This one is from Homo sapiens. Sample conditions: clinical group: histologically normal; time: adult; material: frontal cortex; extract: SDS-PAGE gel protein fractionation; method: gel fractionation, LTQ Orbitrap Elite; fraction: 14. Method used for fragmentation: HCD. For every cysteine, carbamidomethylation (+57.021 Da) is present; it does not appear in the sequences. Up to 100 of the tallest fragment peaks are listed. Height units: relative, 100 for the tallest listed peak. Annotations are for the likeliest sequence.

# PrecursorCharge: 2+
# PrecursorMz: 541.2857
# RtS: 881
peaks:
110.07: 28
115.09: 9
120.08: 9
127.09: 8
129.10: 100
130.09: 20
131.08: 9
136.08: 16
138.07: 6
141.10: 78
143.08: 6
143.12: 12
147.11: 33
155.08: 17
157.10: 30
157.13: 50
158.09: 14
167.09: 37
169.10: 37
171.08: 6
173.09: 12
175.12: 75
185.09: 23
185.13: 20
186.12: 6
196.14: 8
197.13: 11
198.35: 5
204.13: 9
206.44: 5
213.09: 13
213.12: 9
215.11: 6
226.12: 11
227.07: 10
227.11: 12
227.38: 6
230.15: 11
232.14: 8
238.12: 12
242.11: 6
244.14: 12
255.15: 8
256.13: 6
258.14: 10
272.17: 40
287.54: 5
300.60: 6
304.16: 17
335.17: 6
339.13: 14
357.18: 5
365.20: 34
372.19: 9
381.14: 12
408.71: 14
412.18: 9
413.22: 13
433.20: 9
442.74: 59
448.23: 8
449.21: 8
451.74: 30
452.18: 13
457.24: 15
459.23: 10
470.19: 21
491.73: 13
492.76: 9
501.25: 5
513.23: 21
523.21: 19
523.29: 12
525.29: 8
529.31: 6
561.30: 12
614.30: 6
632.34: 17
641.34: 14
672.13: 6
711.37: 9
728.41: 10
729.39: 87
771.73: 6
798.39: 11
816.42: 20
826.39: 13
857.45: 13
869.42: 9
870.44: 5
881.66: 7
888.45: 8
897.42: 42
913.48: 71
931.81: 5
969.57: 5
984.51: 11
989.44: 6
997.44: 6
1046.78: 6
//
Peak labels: {"175.12": "y1", "304.16": "y2", "433.20": "y3", "561.30": "y4", "632.34": "y5", "729.39": "y6", "365.20": "y6^2", "816.42": "y7", "408.71": "y7^2", "913.48": "y8", "457.24": "y8^2", "984.51": "y9", "492.76": "y9^2", "169.10": "b2", "158.09": "y1-NH3", "711.37": "y6-H2O", "448.23": "y8-H2O^2", "335.17": "b4-H2O", "141.10": "a2", "238.12": "int(APS-H2O)", "256.13": "int(APS)"}
Likeliest peptide: PAPSPAKEER (0.99)
Formula: C46H76N14O16
Explained intensity: 33%
Bonds covered: 9 of 9
From protein: Paralemmin-1 (PALM, O75781)
Position in protein: 121-130
Organism: Homo sapiens